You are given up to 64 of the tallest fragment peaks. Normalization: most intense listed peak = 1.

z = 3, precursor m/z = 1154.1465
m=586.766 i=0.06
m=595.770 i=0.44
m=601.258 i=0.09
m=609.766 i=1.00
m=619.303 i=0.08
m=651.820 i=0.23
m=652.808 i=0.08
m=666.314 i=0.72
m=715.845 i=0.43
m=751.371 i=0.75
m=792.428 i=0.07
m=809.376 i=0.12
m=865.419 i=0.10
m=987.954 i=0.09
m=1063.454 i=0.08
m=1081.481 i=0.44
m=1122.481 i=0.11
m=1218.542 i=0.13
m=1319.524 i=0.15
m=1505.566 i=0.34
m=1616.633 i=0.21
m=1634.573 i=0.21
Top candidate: none found

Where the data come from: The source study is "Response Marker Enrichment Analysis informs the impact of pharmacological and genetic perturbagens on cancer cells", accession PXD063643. Biological source: Homo sapiens. Experimental condition: strain: MV4-11; material: acute myeloid leukaemia cell line cells; health: acute myeloid leukaemia; treatment: cytarabine; dose: 2 µM; time: 24 h; extract: phosphopeptide enrichment (TiO2). The proteins underwent trypsin digestion. Note that the instrument was Q Exactive.